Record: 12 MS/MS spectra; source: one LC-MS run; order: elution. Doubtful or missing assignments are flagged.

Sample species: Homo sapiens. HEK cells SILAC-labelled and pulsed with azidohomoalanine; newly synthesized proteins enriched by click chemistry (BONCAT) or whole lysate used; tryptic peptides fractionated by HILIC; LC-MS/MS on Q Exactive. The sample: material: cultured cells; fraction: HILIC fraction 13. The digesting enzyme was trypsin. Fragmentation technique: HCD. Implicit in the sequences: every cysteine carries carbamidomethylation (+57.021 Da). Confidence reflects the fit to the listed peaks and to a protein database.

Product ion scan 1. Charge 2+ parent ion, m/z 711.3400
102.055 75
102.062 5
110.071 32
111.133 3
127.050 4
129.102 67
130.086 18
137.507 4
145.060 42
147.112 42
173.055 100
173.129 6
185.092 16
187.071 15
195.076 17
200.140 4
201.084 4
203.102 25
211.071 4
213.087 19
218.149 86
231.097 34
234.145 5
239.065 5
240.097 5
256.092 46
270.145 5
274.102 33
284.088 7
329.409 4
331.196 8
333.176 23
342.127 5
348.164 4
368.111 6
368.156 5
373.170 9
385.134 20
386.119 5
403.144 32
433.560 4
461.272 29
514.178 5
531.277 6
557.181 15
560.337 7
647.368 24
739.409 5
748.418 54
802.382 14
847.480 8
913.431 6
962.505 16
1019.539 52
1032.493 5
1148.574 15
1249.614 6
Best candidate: [Carbamyl]-ETEGDVTSVKDAK (firm, 99%)
Elemental formula: C57H96N16O26
Matched intensity: 82%
Cleavages seen: 12 of 12
Source protein: T-complex protein 1 subunit theta (CCT8, P50990)
Protein positions: 226-238
Marked peaks:
102.055 75 E immonium
102.062 5 n/a
110.071 32 n/a
111.133 3 n/a
127.050 4 n/a
129.102 67 y1-18
130.086 18 y1-17
137.507 4 n/a
145.060 42 a1
147.112 42 y1
173.055 100 b1
173.129 6 n/a
185.092 16 n/a
187.071 15 int. EG
195.076 17 n/a
200.140 4 y2-18
201.084 4 n/a
203.102 25 int. TE-28
211.071 4 n/a
213.087 19 int. TE-18
218.149 86 y2
231.097 34 int. TE
234.145 5 n/a
239.065 5 n/a
240.097 5 n/a
256.092 46 b2-18
270.145 5 n/a
274.102 33 b2
284.088 7 n/a
329.409 4 n/a
331.196 8 n/a
333.176 23 y3
342.127 5 n/a
348.164 4 n/a
368.111 6 n/a
368.156 5 n/a
373.170 9 int. GDVT
385.134 20 b3-18
386.119 5 n/a
403.144 32 b3
433.560 4 n/a
461.272 29 y4
514.178 5 n/a
531.277 6 n/a
557.181 15 b5-18
560.337 7 y5
647.368 24 y6
739.409 5 n/a
748.418 54 y7
802.382 14 n/a
847.480 8 y8
913.431 6 n/a
962.505 16 y9
1019.539 52 y10
1032.493 5 n/a
1148.574 15 y11
1249.614 6 y12

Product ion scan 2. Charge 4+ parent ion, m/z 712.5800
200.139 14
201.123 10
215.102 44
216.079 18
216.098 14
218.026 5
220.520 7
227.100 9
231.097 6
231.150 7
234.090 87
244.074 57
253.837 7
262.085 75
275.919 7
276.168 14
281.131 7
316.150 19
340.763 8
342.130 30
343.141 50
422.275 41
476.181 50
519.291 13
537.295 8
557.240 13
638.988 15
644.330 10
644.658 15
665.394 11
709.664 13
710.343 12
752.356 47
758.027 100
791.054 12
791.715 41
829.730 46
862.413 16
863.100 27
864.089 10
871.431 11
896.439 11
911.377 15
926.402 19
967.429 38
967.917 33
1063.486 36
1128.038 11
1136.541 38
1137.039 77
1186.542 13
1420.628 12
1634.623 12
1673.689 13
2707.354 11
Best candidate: CTVDVPEDLREACAN[Deamidated]ENAHKDFKK (tentative, 45%); alternatively CTVDVPEDLREACANEN[Deamidated]AHKDFKK (tentative, 40%)
Too few site-determining ions to place the modification firmly.
Source protein: RNA-binding protein FXR1 (FXR1, P51114)
Protein positions: 129-152
Marked peaks for the leading candidate:
200.139 14 n/a
201.123 10 int. TV
215.102 44 int. VD
216.079 18 n/a
216.098 14 n/a
218.026 5 n/a
220.520 7 n/a
227.100 9 n/a
231.097 6 n/a
231.150 7 n/a
234.090 87 a2
244.074 57 b2-18
253.837 7 n/a
262.085 75 b2
275.919 7 n/a
276.168 14 n/a
281.131 7 n/a
316.150 19 int. TVD
340.763 8 n/a
342.130 30 int. PED
343.141 50 b3-18
422.275 41 y3
476.181 50 b4
519.291 13 y4-18
537.295 8 y4
557.240 13 b5-18
638.988 15 n/a
644.330 10 n/a
644.658 15 y16^3
665.394 11 y5
709.664 13 n/a
710.343 12 n/a
752.356 47 n/a
758.027 100 n/a
791.054 12 n/a
791.715 41 n/a
829.730 46 y21^3
862.413 16 n/a
863.100 27 n/a
864.089 10 n/a
871.431 11 n/a
896.439 11 y23^3
911.377 15 n/a
926.402 19 n/a
967.429 38 n/a
967.917 33 n/a
1063.486 36 n/a
1128.038 11 y19-18^2
1136.541 38 n/a
1137.039 77 y19^2
1186.542 13 n/a
1420.628 12 n/a
1634.623 12 n/a
1673.689 13 n/a
2707.354 11 n/a

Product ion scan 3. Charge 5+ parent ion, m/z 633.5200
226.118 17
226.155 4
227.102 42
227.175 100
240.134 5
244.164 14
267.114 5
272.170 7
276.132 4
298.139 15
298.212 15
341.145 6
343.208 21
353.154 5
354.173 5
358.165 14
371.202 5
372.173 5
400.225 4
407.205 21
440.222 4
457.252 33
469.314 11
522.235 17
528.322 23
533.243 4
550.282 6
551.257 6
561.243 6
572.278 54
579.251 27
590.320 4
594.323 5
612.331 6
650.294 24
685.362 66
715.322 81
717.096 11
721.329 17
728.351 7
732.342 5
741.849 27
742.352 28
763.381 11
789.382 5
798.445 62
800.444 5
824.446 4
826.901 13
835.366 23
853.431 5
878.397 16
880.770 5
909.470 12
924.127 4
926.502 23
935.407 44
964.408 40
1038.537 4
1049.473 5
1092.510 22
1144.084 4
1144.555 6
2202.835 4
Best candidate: LLAPEAGSHPQQ[Deamidated]TQKLEEIKENAQDTMR (speculative, 30%); alternatively LLAPEAGSHPQ[Deamidated]QTQKLEEIKENAQDTMR (speculative, 30%); alternatively LLAPEAGSHPQQTQ[Deamidated]KLEEIKENAQDTMR (speculative, 25%)
Too few site-determining ions to place the modification firmly.
Source protein: Torsin-1A-interacting protein 2 (TOR1AIP2, Q8NFQ8)
Protein positions: 181-208
Marked peaks for the leading candidate:
226.118 17 n/a
226.155 4 n/a
227.102 42 n/a
227.175 100 b2
240.134 5 n/a
244.164 14 n/a
267.114 5 n/a
272.170 7 n/a
276.132 4 n/a
298.139 15 int. APE
298.212 15 b3
341.145 6 n/a
343.208 21 n/a
353.154 5 int. AGSH
354.173 5 n/a
358.165 14 n/a
371.202 5 n/a
372.173 5 int. LEE
400.225 4 n/a
407.205 21 y3
440.222 4 n/a
457.252 33 n/a
469.314 11 n/a
522.235 17 y4
528.322 23 n/a
533.243 4 n/a
550.282 6 n/a
551.257 6 n/a
561.243 6 n/a
572.278 54 n/a
579.251 27 int. PEAGSH
590.320 4 n/a
594.323 5 n/a
612.331 6 n/a
650.294 24 y5
685.362 66 n/a
715.322 81 n/a
717.096 11 n/a
721.329 17 y6
728.351 7 n/a
732.342 5 y12^2
741.849 27 n/a
742.352 28 n/a
763.381 11 y19^3
789.382 5 n/a
798.445 62 n/a
800.444 5 n/a
824.446 4 n/a
826.901 13 n/a
835.366 23 y7
853.431 5 n/a
878.397 16 n/a
880.770 5 y23^3
909.470 12 n/a
924.127 4 n/a
926.502 23 n/a
935.407 44 n/a
964.408 40 y8
1038.537 4 n/a
1049.473 5 n/a
1092.510 22 y9
1144.084 4 n/a
1144.555 6 y19^2
2202.835 4 n/a

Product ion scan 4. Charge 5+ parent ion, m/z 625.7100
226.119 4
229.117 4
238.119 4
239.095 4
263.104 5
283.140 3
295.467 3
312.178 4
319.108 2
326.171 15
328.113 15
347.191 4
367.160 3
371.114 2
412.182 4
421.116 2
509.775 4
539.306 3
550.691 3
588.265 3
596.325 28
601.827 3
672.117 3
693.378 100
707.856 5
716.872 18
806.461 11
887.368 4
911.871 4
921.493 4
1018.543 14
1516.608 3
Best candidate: ELRPQGSARPQPDPN[Deamidated]AEFDPDLPGGGLHR (fair, 65%); alternatively ELRPQGSARPQPDPNAEFDPDLPGGGLHR with an M+1 precursor (speculative, 20%)
Source protein: Zinc finger protein 593 (ZNF593, O00488)
Protein positions: 34-62
Marked peaks for the leading candidate:
226.119 4 int. PQ
229.117 4 int. DL
238.119 4 n/a
239.095 4 n/a
263.104 5 int. FD
283.140 3 int. PQG
295.467 3 n/a
312.178 4 y2
319.108 2 n/a
326.171 15 int. PDL
328.113 15 int. DPN[Deamidated]
347.191 4 y7^2
367.160 3 n/a
371.114 2 n/a
412.182 4 n/a
421.116 2 n/a
509.775 4 y10^2
539.306 3 y5
550.691 3 n/a
588.265 3 n/a
596.325 28 y6
601.827 3 b11-18^2
672.117 3 n/a
693.378 100 y7
707.856 5 b13-18^2
716.872 18 b13^2
806.461 11 y8
887.368 4 n/a
911.871 4 n/a
921.493 4 y9
1018.543 14 y10
1516.608 3 n/a

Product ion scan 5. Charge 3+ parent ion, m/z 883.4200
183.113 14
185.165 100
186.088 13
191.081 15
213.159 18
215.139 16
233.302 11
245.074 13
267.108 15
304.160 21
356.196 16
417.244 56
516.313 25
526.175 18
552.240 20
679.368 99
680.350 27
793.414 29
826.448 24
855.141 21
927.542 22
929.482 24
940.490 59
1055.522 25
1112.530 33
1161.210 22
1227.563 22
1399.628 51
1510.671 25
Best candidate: IVKADEHVIDQ[Deamidated]GDDGDNFYVIER (good, 85%); alternatively IVKADEHVIDQGDDGDNFYVIER with an M+1 precursor (speculative, 10%)
A deamidated peptide is hard to tell from a heavier isotope of the unmodified one.
Elemental formula: C115H174N30O42
Matched intensity: 72%
Cleavages seen: 12 of 22
Source protein: cAMP-dependent protein kinase type II-alpha regulatory subunit (PRKAR2A, P13861)
Protein positions: 159-181
Marked peaks for the leading candidate:
183.113 14 n/a
185.165 100 a2
186.088 13 n/a
191.081 15 n/a
213.159 18 b2
215.139 16 n/a
233.302 11 n/a
245.074 13 int. DE
267.108 15 int. EH
304.160 21 y2
356.196 16 n/a
417.244 56 y3
516.313 25 y4
526.175 18 n/a
552.240 20 n/a
679.368 99 y5
680.350 27 n/a
793.414 29 b7
826.448 24 y6
855.141 21 n/a
927.542 22 n/a
929.482 24 n/a
940.490 59 y7
1055.522 25 y8
1112.530 33 y9
1161.210 22 n/a
1227.563 22 y10
1399.628 51 y12
1510.671 25 y13-18

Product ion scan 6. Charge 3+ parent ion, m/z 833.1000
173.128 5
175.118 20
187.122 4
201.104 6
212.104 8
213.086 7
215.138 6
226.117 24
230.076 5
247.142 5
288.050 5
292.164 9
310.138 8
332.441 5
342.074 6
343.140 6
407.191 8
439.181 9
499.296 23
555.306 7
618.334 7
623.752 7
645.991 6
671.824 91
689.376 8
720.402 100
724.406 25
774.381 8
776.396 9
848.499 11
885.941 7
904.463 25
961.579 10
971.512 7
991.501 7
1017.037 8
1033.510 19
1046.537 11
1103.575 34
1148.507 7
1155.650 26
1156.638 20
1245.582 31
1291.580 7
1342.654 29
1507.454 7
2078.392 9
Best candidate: KKQIWTLEQPPDEAGSAAVCLR (good, 90%)
Elemental formula: C109H177N31O34S
Matched intensity: 40%
Cleavages seen: 8 of 21
Source protein: Fascin (FSCN1, Q16658)
Protein positions: 42-63
Marked peaks:
173.128 5 n/a
175.118 20 y1
187.122 4 n/a
201.104 6 n/a
212.104 8 n/a
213.086 7 n/a
215.138 6 n/a
226.117 24 n/a
230.076 5 n/a
247.142 5 n/a
288.050 5 n/a
292.164 9 n/a
310.138 8 int. PPD
332.441 5 n/a
342.074 6 n/a
343.140 6 n/a
407.191 8 n/a
439.181 9 int. PPDE
499.296 23 n/a
555.306 7 n/a
618.334 7 y5
623.752 7 n/a
645.991 6 n/a
671.824 91 y13^2
689.376 8 y6
720.402 100 n/a
724.406 25 n/a
774.381 8 n/a
776.396 9 y7
848.499 11 n/a
885.941 7 n/a
904.463 25 y9
961.579 10 n/a
971.512 7 n/a
991.501 7 n/a
1017.037 8 n/a
1033.510 19 y10
1046.537 11 n/a
1103.575 34 n/a
1148.507 7 n/a
1155.650 26 b9
1156.638 20 n/a
1245.582 31 y12
1291.580 7 n/a
1342.654 29 y13
1507.454 7 n/a
2078.392 9 n/a

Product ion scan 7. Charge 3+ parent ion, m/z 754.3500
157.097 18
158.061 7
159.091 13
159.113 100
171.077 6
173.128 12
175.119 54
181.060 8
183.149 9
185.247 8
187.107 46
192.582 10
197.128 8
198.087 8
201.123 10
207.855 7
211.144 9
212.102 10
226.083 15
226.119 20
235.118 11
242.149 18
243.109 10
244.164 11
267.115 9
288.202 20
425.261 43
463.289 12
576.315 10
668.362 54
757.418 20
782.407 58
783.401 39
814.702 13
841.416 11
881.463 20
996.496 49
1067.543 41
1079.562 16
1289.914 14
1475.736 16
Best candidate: SVSPQNSDSSGFADVNGWHLR with an M+1 precursor (good, 85%)
Elemental formula: C96H142N30O34
Matched intensity: 61%
Cleavages seen: 9 of 20
Source protein: DnaJ homolog subfamily C member 12 (DNAJC12, Q9UKB3)
Protein positions: 158-178
Marked peaks:
157.097 18 n/a
158.061 7 n/a
159.091 13 W immonium
159.113 100 a2
171.077 6 n/a
173.128 12 n/a
175.119 54 y1
181.060 8 n/a
183.149 9 n/a
185.247 8 n/a
187.107 46 b2
192.582 10 n/a
197.128 8 n/a
198.087 8 n/a
201.123 10 n/a
207.855 7 n/a
211.144 9 n/a
212.102 10 n/a
226.083 15 n/a
226.119 20 int. PQ
235.118 11 n/a
242.149 18 n/a
243.109 10 int. QN
244.164 11 n/a
267.115 9 n/a
288.202 20 y2
425.261 43 y3
463.289 12 n/a
576.315 10 n/a
668.362 54 y5
757.418 20 n/a
782.407 58 y6
783.401 39 n/a
814.702 13 n/a
841.416 11 n/a
881.463 20 y7
996.496 49 y8
1067.543 41 y9
1079.562 16 n/a
1289.914 14 n/a
1475.736 16 n/a

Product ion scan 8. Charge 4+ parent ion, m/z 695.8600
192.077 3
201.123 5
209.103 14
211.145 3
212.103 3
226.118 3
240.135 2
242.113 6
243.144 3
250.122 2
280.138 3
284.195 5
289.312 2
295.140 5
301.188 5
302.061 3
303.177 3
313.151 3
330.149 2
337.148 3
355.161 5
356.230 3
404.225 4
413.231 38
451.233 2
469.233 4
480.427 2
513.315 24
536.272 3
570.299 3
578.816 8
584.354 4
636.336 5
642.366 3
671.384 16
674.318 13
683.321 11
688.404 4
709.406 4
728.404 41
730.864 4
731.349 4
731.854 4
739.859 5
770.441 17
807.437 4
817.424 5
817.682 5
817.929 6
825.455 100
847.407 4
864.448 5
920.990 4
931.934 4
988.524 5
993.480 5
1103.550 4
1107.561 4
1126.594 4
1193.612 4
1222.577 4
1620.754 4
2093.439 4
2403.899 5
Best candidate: HGANKENLELN[Deamidated]GSILSGGYPGSAPLQR (fair, 75%); alternatively HGANKENLELNGSILSGGYPGSAPLQR with an M+1 precursor (speculative, 15%)
A deamidated peptide is hard to tell from a heavier isotope of the unmodified one.
Source protein: Protein regulator of cytokinesis 1 (PRC1, O43663)
Protein positions: 542-568
Marked peaks for the leading candidate:
192.077 3 n/a
201.123 5 int. SI
209.103 14 n/a
211.145 3 int. PL
212.103 3 n/a
226.118 3 n/a
240.135 2 n/a
242.113 6 int. PGS
243.144 3 int. NK
250.122 2 n/a
280.138 3 n/a
284.195 5 n/a
289.312 2 n/a
295.140 5 n/a
301.188 5 n/a
302.061 3 n/a
303.177 3 y2
313.151 3 int. PGSA
330.149 2 n/a
337.148 3 n/a
355.161 5 n/a
356.230 3 n/a
404.225 4 y8-18^2
413.231 38 y8^2
451.233 2 n/a
469.233 4 n/a
480.427 2 n/a
513.315 24 y4
536.272 3 n/a
570.299 3 n/a
578.816 8 n/a
584.354 4 y5
636.336 5 n/a
642.366 3 n/a
671.384 16 y6
674.318 13 b13-18^2
683.321 11 b13^2
688.404 4 n/a
709.406 4 n/a
728.404 41 y7
730.864 4 b14-18^2
731.349 4 b14-17^2
731.854 4 b14-17^2+i
739.859 5 b14^2
770.441 17 n/a
807.437 4 y8-18
817.424 5 n/a
817.682 5 n/a
817.929 6 n/a
825.455 100 y8
847.407 4 b8-17
864.448 5 b8
920.990 4 n/a
931.934 4 n/a
988.524 5 y9
993.480 5 b9
1103.550 4 n/a
1107.561 4 n/a
1126.594 4 n/a
1193.612 4 n/a
1222.577 4 n/a
1620.754 4 n/a
2093.439 4 n/a
2403.899 5 n/a

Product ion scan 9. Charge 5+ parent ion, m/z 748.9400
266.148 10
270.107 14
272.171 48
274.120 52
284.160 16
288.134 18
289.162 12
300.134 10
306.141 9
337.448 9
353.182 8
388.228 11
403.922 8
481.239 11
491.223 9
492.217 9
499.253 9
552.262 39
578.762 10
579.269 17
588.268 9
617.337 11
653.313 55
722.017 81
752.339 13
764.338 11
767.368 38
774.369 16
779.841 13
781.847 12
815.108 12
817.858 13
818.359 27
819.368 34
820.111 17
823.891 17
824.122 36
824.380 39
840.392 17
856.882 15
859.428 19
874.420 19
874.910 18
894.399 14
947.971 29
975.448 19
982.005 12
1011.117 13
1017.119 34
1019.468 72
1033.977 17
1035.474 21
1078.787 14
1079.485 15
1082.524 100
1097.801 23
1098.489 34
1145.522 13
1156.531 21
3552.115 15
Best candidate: LSTFGN[Deamidated]AGSSHLDYPKDSDLMEAFHCNQTQVNR (fair, 80%); alternatively LSTFGNAGSSHLDYPKDSDLMEAFHCNQTQVNR with an M+1 precursor (speculative, 10%)
A deamidated peptide is hard to tell from a heavier isotope of the unmodified one.
Source protein: Cell cycle checkpoint protein RAD1 (RAD1, O60671)
Protein positions: 190-222
Marked peaks for the leading candidate:
266.148 10 n/a
270.107 14 n/a
272.171 48 n/a
274.120 52 n/a
284.160 16 b3-18
288.134 18 int. TFG-18
289.162 12 y2
300.134 10 n/a
306.141 9 int. TFG
337.448 9 n/a
353.182 8 n/a
388.228 11 y3
403.922 8 n/a
481.239 11 n/a
491.223 9 n/a
492.217 9 n/a
499.253 9 y4-17
552.262 39 n/a
578.762 10 y9^2
579.269 17 n/a
588.268 9 n/a
617.337 11 y5
653.313 55 n/a
722.017 81 n/a
752.339 13 y12^2
764.338 11 n/a
767.368 38 n/a
774.369 16 n/a
779.841 13 n/a
781.847 12 n/a
815.108 12 n/a
817.858 13 y13^2
818.359 27 y20^3
819.368 34 n/a
820.111 17 n/a
823.891 17 n/a
824.122 36 n/a
824.380 39 n/a
840.392 17 n/a
856.882 15 n/a
859.428 19 y7
874.420 19 y14^2
874.910 18 n/a
894.399 14 y22^3
947.971 29 n/a
975.448 19 y16^2
982.005 12 n/a
1011.117 13 n/a
1017.119 34 y26^3
1019.468 72 y8
1033.977 17 n/a
1035.474 21 n/a
1078.787 14 n/a
1079.485 15 n/a
1082.524 100 n/a
1097.801 23 n/a
1098.489 34 n/a
1145.522 13 y19^2
1156.531 21 y9
3552.115 15 n/a

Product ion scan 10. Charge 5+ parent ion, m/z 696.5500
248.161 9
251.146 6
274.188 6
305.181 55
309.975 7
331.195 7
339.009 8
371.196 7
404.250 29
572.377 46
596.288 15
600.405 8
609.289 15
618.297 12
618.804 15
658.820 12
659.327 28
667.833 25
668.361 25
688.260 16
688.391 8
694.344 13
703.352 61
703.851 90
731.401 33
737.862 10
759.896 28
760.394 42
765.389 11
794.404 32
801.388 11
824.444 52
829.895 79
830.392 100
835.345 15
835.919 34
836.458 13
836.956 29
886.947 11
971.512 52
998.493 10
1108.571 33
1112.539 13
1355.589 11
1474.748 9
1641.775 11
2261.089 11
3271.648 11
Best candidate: GLSNHFQVNHTVALSTIGESNYHFGVTYVGTK with an M+1 precursor (good, 90%)
Elemental formula: C156H233N43O48
Matched intensity: 70%
Cleavages seen: 13 of 31
Source protein: Mitochondrial import receptor subunit TOM40 homolog (TOMM40, O96008)
Protein positions: 108-139
Marked peaks:
248.161 9 y2
251.146 6 n/a
274.188 6 n/a
305.181 55 y3
309.975 7 n/a
331.195 7 n/a
339.009 8 n/a
371.196 7 n/a
404.250 29 y4
572.377 46 n/a
596.288 15 n/a
600.405 8 n/a
609.289 15 b11-18^2
618.297 12 b11^2
618.804 15 b11^2+i
658.820 12 b12-18^2
659.327 28 b12-17^2
667.833 25 b12^2
668.361 25 y6
688.260 16 n/a
688.391 8 n/a
694.344 13 b13-18^2
703.352 61 b13^2
703.851 90 b13^2+i
731.401 33 n/a
737.862 10 n/a
759.896 28 b14^2
760.394 42 b14^2+i
765.389 11 n/a
794.404 32 b15-18^2
801.388 11 y14^2
824.444 52 y8
829.895 79 y15^2
830.392 100 y15^2+i
835.345 15 n/a
835.919 34 n/a
836.458 13 n/a
836.956 29 n/a
886.947 11 n/a
971.512 52 y9
998.493 10 n/a
1108.571 33 y10
1112.539 13 n/a
1355.589 11 n/a
1474.748 9 n/a
1641.775 11 y15-17
2261.089 11 n/a
3271.648 11 n/a

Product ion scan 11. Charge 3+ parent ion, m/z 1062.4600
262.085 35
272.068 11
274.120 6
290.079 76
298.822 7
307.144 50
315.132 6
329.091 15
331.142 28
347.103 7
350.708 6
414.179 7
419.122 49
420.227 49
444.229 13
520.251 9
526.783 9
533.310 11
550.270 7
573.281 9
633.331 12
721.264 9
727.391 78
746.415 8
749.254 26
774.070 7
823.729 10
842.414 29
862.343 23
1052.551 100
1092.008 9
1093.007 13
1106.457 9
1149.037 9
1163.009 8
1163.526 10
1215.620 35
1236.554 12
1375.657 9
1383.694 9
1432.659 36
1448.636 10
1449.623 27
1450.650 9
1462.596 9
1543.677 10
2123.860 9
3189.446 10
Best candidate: CEECGLLLSSEGECQGCYPLDGHILCK with an M+1 precursor (good, 90%)
Elemental formula: C130H206N36O47S5
Matched intensity: 77%
Cleavages seen: 13 of 26
Source protein: Thyroid receptor-interacting protein 6 (TRIP6, Q15654)
Protein positions: 432-458
Marked peaks:
262.085 35 a2
272.068 11 b2-18
274.120 6 int. LC
290.079 76 b2
298.822 7 n/a
307.144 50 y2
315.132 6 n/a
329.091 15 int. ECG-18
331.142 28 int. CGL
347.103 7 int. ECG
350.708 6 n/a
414.179 7 n/a
419.122 49 b3
420.227 49 y3
444.229 13 int. CGLL
520.251 9 int. PLDGH
526.783 9 y9^2
533.310 11 y4
550.270 7 n/a
573.281 9 n/a
633.331 12 int. PLDGHI
721.264 9 a6
727.391 78 y6
746.415 8 n/a
749.254 26 b6
774.070 7 n/a
823.729 10 n/a
842.414 29 y7
862.343 23 b7
1052.551 100 y9
1092.008 9 n/a
1093.007 13 n/a
1106.457 9 n/a
1149.037 9 n/a
1163.009 8 n/a
1163.526 10 n/a
1215.620 35 y10
1236.554 12 n/a
1375.657 9 y11
1383.694 9 n/a
1432.659 36 y12
1448.636 10 n/a
1449.623 27 n/a
1450.650 9 n/a
1462.596 9 n/a
1543.677 10 y13-17
2123.860 9 n/a
3189.446 10 n/a

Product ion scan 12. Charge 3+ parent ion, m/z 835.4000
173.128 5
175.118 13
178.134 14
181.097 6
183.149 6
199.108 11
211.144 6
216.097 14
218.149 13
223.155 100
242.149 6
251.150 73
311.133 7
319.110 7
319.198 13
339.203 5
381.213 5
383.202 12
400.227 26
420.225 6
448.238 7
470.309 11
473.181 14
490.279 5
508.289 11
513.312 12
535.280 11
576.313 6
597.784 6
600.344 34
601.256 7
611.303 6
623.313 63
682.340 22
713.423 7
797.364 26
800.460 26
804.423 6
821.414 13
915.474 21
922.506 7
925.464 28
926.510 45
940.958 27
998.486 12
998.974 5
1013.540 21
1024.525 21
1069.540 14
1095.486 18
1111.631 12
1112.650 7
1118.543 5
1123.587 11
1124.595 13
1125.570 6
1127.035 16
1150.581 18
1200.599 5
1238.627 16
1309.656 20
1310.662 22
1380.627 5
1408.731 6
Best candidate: HIGSIDPTCNVADVVKDAYETAK with an M+1 precursor (good, 90%)
Elemental formula: C107H171N29O38S
Matched intensity: 58%
Cleavages seen: 16 of 22
Source protein: [Pyruvate dehydrogenase (acetyl-transferring)] kinase isozyme 3, mitochondrial (PDK3, Q15120)
Protein positions: 183-205
Marked peaks:
173.128 5 n/a
175.118 13 n/a
178.134 14 n/a
181.097 6 int. PT-18
183.149 6 n/a
199.108 11 int. PT
211.144 6 n/a
216.097 14 n/a
218.149 13 y2
223.155 100 a2
242.149 6 n/a
251.150 73 b2
311.133 7 n/a
319.110 7 n/a
319.198 13 y3
339.203 5 n/a
381.213 5 n/a
383.202 12 n/a
400.227 26 n/a
420.225 6 n/a
448.238 7 y4
470.309 11 n/a
473.181 14 int. PTCN
490.279 5 b5-18
508.289 11 b5
513.312 12 n/a
535.280 11 n/a
576.313 6 n/a
597.784 6 b11^2
600.344 34 n/a
601.256 7 n/a
611.303 6 y5
623.313 63 b6
682.340 22 y6
713.423 7 n/a
797.364 26 y7
800.460 26 n/a
804.423 6 n/a
821.414 13 b8
915.474 21 n/a
922.506 7 n/a
925.464 28 y8
926.510 45 n/a
940.958 27 y17^2
998.486 12 n/a
998.974 5 n/a
1013.540 21 n/a
1024.525 21 y9
1069.540 14 n/a
1095.486 18 b10
1111.631 12 n/a
1112.650 7 n/a
1118.543 5 n/a
1123.587 11 y10
1124.595 13 y10+i
1125.570 6 n/a
1127.035 16 y21^2
1150.581 18 n/a
1200.599 5 n/a
1238.627 16 y11
1309.656 20 y12
1310.662 22 y12+i
1380.627 5 b13
1408.731 6 y13
Likely co-fragmented peptide: HLQTITLDNNPLQSPPAQICIK [z=3] - 420.23 is y3; 926.51 is y8; 1013.54 is y9; 1150.58 is b10